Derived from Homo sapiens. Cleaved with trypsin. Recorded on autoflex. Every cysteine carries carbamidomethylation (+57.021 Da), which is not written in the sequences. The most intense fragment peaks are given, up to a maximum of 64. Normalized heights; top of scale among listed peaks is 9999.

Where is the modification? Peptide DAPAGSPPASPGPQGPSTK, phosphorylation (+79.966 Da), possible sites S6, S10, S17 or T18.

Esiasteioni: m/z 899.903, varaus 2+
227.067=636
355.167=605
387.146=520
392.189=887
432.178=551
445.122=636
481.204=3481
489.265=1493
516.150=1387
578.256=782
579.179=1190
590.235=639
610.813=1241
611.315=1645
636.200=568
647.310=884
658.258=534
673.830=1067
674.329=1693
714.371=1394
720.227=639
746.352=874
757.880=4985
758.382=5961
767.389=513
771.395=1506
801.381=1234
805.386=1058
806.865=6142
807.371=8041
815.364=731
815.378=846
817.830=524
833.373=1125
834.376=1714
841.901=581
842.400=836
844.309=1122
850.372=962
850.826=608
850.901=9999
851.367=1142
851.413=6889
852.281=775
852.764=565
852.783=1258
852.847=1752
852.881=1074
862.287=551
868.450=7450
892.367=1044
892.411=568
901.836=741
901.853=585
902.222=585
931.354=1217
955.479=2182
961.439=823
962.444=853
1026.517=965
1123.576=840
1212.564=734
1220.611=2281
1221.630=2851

Evidence: y13(2+) at 610.813, y10 at 955.479 and y13 at 1220.611. Fits S6. Does not fit S10. When tested against y9 at 868.450, y10 at 955.479 and y13 at 1220.611, the placement at S6 holds and the placement at S17 does not. The observation of y9 at 868.450, y10 at 955.479 and y13 at 1220.611 is consistent with S6 and inconsistent with T18. The modified residue is S6: DAPAGS(+79.97)PPASPGPQGPSTK.

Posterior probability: 99%
Ions assigned: [(355.167, "b4"), (481.204, "b6-98"), (489.265, "y5"), (578.256, "b7-98"), (579.179, "b6"), (610.813, "y13(2+)"), (611.315, "y13(2+) iso1"), (673.830, "y15-98(2+)"), (674.329, "y15-98(2+) iso1"), (714.371, "y7"), (746.352, "b9-98"), (757.880, "y17-98(2+)"), (758.382, "y17-98(2+) iso1"), (771.395, "y8"), (806.865, "y17(2+)"), (807.371, "y17(2+) iso1"), (833.373, "b10-98"), (842.400, "y18(2+)"), (844.309, "b9"), (850.901, "precursor-98(2+)"), (851.413, "y9-17"), (868.450, "y9"), (931.354, "b10"), (955.479, "y10"), (1026.517, "y11"), (1123.576, "y12"), (1212.564, "b14-98"), (1220.611, "y13")]